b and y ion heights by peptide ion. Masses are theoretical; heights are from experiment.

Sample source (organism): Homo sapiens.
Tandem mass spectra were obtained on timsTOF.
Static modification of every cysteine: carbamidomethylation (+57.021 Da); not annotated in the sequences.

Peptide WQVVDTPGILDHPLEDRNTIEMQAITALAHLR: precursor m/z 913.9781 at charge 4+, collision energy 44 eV
peak 305.195 I=535 "y5++"
peak 315.145 I=549 "b2+"
peak 414.214 I=1000 "b3+"
peak 496.299 I=215 "y4+"
peak 513.282 I=479 "b4+"
peak 609.383 I=319 "y5+"
peak 680.420 I=174 "y6+"
peak 781.468 I=299 "y7+"
peak 894.552 I=306 "y8+"
peak 1146.610 I=507 "y20++"
peak 1150.587 I=597 "b20++"

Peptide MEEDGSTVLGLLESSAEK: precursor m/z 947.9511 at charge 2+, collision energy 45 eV
peak 434.225 I=239 "y4+"
peak 521.257 I=1000 "y5+"
peak 562.181 I=909 "b5+"
peak 650.299 I=557 "y6+"
peak 763.383 I=591 "y7+"
peak 849.329 I=750 "b8+"
peak 876.467 I=534 "y8+"
peak 933.489 I=705 "y9+"
peak 1046.573 I=557 "y10+"
peak 1246.689 I=250 "y12+"

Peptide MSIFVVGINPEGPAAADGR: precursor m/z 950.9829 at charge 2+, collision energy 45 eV
peak 479.232 I=660 "b4+"
peak 489.242 I=1000 "y5+"
peak 578.301 I=649 "b5+"
peak 657.331 I=784 "y7+"
peak 714.353 I=557 "y8+"
peak 734.391 I=722 "b7+"
peak 847.475 I=660 "b8+"
peak 940.448 I=464 "y10+"
peak 961.518 I=309 "b9+"
peak 1054.491 I=649 "y11+"
peak 1224.597 I=814 "y13+"
peak 1323.665 I=93 "y14+"

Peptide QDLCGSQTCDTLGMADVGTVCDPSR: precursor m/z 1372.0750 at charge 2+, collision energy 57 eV
peak 474.231 I=1000 "y4+"
peak 574.229 I=716 "b5+"
peak 634.261 I=556 "y5+"
peak 661.261 I=494 "b6+"
peak 733.330 I=580 "y6+"
peak 834.377 I=136 "y7+"
peak 891.399 I=568 "y8+"
peak 990.467 I=642 "y9+"
peak 1050.398 I=963 "b9+"
peak 1105.494 I=741 "y10+"
peak 1176.531 I=1000 "y11+"
peak 1266.473 I=111 "b11+"
peak 1364.593 I=617 "y13+"

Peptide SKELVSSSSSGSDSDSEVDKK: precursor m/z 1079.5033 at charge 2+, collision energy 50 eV
peak 345.177 I=437 "b3+"
peak 458.261 I=1000 "b4+"
peak 557.329 I=529 "b5+"
peak 644.361 I=655 "b6+"
peak 705.378 I=793 "y6+"
peak 905.457 I=241 "b9+"
peak 992.490 I=207 "b10+"
peak 1136.543 I=517 "b12+"
peak 1340.581 I=402 "y13+"

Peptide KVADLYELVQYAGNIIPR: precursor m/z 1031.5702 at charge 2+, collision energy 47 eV
peak 498.340 I=439 "y4+"
peak 527.319 I=439 "b5+"
peak 669.404 I=618 "y6+"
peak 690.382 I=694 "b6+"
peak 740.441 I=439 "y7+"
peak 819.425 I=694 "b7+"
peak 1031.563 I=401 "y9+"
peak 1031.577 I=1000 "b9+"
peak 1130.632 I=325 "y10+"
peak 1450.758 I=159 "b13+"

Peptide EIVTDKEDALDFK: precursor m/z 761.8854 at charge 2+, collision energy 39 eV
peak 294.181 I=691 "y2+"
peak 342.202 I=117 "b3+"
peak 409.208 I=575 "y3+"
peak 522.292 I=1000 "y4+"
peak 593.329 I=734 "y5+"
peak 708.356 I=479 "y6+"
peak 815.415 I=298 "b7+"
peak 837.399 I=894 "y7+"
peak 930.441 I=873 "b8+"
peak 965.494 I=670 "y8+"
peak 1080.521 I=542 "y9+"
peak 1114.563 I=277 "b10+"
peak 1181.568 I=585 "y10+"
peak 1280.637 I=266 "y11+"

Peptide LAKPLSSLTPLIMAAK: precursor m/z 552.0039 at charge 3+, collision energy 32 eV
peak 289.187 I=959 "y3+"
peak 372.228 I=820 "y7++"
peak 420.228 I=926 "y4+"
peak 523.360 I=279 "b5+"
peak 533.312 I=402 "y5+"
peak 610.392 I=156 "b6+"
peak 646.396 I=434 "y6+"
peak 697.424 I=1000 "b7+"
peak 743.448 I=959 "y7+"
peak 810.508 I=369 "b8+"
peak 844.496 I=434 "y8+"
peak 911.556 I=238 "b9+"
peak 1244.728 I=90 "y12+"

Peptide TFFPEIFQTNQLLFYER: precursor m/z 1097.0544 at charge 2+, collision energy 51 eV
peak 396.192 I=685 "b3+"
peak 467.225 I=593 "y3+"
peak 614.293 I=722 "y4+"
peak 622.287 I=639 "b5+"
peak 727.377 I=713 "y5+"
peak 735.371 I=1000 "b6+"
peak 840.461 I=361 "y6+"
peak 882.440 I=574 "b7+"
peak 968.520 I=778 "y7+"
peak 1082.563 I=83 "y8+"
peak 1183.611 I=639 "y9+"